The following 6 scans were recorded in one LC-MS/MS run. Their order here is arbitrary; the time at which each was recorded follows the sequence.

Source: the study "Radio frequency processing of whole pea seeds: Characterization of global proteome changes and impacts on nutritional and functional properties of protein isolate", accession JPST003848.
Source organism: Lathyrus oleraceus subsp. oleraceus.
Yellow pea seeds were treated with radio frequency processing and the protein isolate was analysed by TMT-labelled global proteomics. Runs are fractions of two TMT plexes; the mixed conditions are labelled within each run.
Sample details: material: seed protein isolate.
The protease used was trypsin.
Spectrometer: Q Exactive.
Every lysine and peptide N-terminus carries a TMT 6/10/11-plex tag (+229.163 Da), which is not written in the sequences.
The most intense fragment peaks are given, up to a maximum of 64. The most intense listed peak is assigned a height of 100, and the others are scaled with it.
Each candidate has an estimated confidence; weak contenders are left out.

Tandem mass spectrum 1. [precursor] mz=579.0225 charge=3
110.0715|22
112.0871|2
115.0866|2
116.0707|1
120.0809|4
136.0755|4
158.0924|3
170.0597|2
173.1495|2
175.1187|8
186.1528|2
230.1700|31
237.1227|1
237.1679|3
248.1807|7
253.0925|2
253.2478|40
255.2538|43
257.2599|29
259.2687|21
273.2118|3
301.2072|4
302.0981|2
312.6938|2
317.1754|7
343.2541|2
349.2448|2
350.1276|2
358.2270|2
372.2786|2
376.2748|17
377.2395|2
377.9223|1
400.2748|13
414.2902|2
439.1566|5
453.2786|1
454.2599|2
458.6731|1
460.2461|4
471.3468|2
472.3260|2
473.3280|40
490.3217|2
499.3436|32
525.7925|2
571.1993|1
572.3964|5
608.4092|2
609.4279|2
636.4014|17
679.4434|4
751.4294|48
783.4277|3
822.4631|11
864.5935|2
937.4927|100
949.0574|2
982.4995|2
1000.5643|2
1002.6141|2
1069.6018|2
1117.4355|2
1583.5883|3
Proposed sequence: AVVHDADLIVPK
Match confidence: near certain
Labelled peaks:
mz,ion
937.49,b7
751.43,b5
473.33,y2
499.34,b3
230.17,intact tag
110.07,imm(H)
636.40,b4
376.27,y1
400.27,b2
822.46,b6
572.40,y3
439.16,internal HDAD
301.21,b1
460.25,b7-18^2
237.17,y2^2
273.21,a1
372.28,a2
471.35,a3
253.09,internal HD
525.79,b8^2
608.41,a4
302.10,internal DAD
RT (min): 51.4

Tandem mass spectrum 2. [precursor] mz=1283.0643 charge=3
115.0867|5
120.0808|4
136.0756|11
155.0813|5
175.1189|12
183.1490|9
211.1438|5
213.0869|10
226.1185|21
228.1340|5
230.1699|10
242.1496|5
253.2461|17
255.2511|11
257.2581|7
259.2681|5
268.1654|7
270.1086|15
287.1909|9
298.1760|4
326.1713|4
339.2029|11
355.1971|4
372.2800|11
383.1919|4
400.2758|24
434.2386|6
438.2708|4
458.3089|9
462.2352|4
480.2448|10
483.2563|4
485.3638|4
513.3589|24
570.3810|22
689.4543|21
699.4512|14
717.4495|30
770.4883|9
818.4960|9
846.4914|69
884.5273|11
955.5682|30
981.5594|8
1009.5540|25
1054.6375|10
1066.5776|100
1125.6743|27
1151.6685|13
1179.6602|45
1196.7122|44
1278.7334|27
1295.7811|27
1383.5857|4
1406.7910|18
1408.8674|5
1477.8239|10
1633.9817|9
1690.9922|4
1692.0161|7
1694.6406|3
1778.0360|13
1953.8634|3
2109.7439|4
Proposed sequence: GILGFEYGIVQAPLGPDISGPQLVAAVANAGALGLLR
Match confidence: near certain
Labelled peaks:
mz,ion
1066.58,b8
846.49,b6
1179.66,b9
1196.71,y13
955.57,y10
717.45,b5
1295.78,y14
1278.73,b10
1125.67,y12
1009.55,b7
400.28,b2
513.36,b3
570.38,b4
226.12,internal PQ
689.45,a5
1406.79,b11
270.11,internal GPD
699.45,y7
1778.04,y19
1151.67,a9
175.12,y1
884.53,y9
339.20,internal PQL
372.28,a2
136.08,imm(Y)
1477.82,b12
213.09,internal PD
1054.64,y11
480.24,internal PLGPD
230.17,intact tag
818.50,a6
458.31,y4
183.15,internal PL-28
287.19,b1
1633.98,y17
770.49,y8
981.56,a7
268.17,internal PLG
1408.87,y15
211.14,internal PL
242.15,internal QL
155.08,internal GP
228.13,internal VQ
383.19,internal LGPD
120.08,imm(F)
326.17,internal PDI
355.20,internal ISGP
438.27,internal PQLV
485.36,a3
1690.99,y18
RT (min): 111.2

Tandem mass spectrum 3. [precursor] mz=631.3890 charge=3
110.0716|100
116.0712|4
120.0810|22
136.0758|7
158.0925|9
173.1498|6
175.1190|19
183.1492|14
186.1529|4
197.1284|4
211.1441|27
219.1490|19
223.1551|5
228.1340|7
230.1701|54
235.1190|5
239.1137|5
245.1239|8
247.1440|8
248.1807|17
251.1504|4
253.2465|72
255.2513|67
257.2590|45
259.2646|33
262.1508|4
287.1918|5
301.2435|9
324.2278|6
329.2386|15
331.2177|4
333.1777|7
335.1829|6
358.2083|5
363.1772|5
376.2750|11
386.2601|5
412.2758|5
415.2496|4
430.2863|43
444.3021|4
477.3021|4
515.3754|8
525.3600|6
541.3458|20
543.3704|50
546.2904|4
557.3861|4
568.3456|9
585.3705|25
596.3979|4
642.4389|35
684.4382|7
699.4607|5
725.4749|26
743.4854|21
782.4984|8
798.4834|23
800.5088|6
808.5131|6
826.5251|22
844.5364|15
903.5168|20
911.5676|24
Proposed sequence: VTIVTTHLNVPLISR
Match confidence: near certain
Labelled peaks:
mz,ion
110.07,imm(H)
230.17,intact tag
543.37,b3
430.29,b2
642.44,b4
211.14,internal PL
725.47,b5-18
585.37,y5
911.57,y8
798.48,y7
826.53,b6-18
743.49,b5
175.12,y1
329.24,b1
844.54,b6
183.15,internal PL-28
158.09,y1-17
301.24,a1
568.35,y5-17
245.12,y2-17
515.38,a3
684.44,y6
228.13,internal LN
324.23,internal PLI
525.36,b3-18
358.21,y3-17
223.16,internal HL-28
412.28,b2-18
239.11,internal TH
197.13,internal VP
262.15,y2
251.15,internal HL
RT (min): 65.7

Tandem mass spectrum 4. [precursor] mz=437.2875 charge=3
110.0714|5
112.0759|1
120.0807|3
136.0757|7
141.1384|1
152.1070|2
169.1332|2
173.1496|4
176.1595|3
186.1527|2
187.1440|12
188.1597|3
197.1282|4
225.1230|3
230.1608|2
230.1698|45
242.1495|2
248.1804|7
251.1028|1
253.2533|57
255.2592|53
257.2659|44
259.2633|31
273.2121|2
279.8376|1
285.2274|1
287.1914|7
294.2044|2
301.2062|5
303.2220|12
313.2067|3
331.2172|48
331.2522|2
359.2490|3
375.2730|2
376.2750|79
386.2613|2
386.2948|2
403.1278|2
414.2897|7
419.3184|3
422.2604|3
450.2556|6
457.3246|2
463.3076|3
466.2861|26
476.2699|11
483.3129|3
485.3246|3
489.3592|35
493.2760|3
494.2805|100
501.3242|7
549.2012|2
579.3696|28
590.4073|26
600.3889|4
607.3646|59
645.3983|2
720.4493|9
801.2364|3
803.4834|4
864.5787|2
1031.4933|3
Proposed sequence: TYLLTLK
Match confidence: near certain
Labelled peaks:
mz,ion
494.28,b2
376.28,y1
607.36,b3
331.22,b1
230.17,intact tag
489.36,y2
579.37,a3
466.29,a2
590.41,y3
303.22,a1
476.27,b2-18
720.45,b4
287.19,y3-17^2
136.08,imm(Y)
803.48,b5-18
359.25,y1-17
RT (min): 61.7

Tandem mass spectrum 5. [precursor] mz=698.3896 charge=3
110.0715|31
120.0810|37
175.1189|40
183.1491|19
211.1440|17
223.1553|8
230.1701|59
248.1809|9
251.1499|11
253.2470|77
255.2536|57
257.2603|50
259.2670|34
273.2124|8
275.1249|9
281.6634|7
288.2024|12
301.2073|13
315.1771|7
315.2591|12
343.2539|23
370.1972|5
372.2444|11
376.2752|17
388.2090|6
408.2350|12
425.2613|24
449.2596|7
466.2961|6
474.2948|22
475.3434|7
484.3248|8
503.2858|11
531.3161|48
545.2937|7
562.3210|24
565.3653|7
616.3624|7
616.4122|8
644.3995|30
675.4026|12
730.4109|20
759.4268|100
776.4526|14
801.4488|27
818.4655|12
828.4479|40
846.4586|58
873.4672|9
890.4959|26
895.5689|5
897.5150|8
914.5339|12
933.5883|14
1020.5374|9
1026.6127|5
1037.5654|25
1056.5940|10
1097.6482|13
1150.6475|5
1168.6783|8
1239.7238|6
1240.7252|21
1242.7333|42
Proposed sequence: LMGLDSPLFNTLHHIR
Match confidence: near certain
Labelled peaks:
mz,ion
759.43,b5
230.17,intact tag
846.46,b6
531.32,b3
175.12,y1
828.45,b6-18
120.08,imm(F)
110.07,imm(H)
644.40,b4
890.50,y7
1037.57,y8
425.26,y3
562.32,y4
343.25,b1
474.29,b2
183.15,internal PL-28
211.14,internal PL
776.45,y6
675.40,y5
408.24,y3-17
288.20,y2
818.47,a6
315.26,a1
251.15,internal LH
1056.59,b8
275.12,internal HH
873.47,y7-17
1020.54,y8-17
223.16,internal LH-28
281.66,y4^2
545.29,y4-17
388.21,internal LHH
1150.65,y9
RT (min): 66.6

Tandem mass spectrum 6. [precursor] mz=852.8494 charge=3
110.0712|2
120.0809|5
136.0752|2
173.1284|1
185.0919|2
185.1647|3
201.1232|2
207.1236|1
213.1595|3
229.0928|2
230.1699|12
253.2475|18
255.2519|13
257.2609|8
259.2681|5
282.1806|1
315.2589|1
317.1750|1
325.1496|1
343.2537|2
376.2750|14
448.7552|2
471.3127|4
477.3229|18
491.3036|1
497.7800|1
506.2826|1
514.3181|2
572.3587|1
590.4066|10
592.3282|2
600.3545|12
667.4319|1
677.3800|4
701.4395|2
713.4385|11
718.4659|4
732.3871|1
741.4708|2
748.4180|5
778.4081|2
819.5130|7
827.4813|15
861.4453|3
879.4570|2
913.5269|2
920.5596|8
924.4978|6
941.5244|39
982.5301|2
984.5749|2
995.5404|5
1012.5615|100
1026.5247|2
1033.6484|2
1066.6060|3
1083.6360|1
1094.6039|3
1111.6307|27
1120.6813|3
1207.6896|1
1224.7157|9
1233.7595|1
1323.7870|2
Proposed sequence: LQELNNAVLVLSLTTQLTK
Match confidence: near certain
Labelled peaks:
mz,ion
1012.56,b7
941.52,b6
1111.63,b8
477.32,y2
827.48,b5
376.28,y1
230.17,intact tag
600.35,b3
713.44,b4
590.41,y3
1224.72,b9
920.56,y6
819.51,y5
924.50,b6-17
995.54,b7-17
718.47,y4
471.31,b2
213.16,internal VL
1120.68,y8
185.16,internal VL-28
1094.60,b8-17
229.09,internal NN
701.44,y4-17
913.53,a6
343.25,b1
1323.79,b10
1033.65,y7
201.12,internal LS
572.36,a3
173.13,internal LS-28
1083.64,a8
1207.69,b9-17
1233.76,y9
315.26,a1
RT (min): 98.1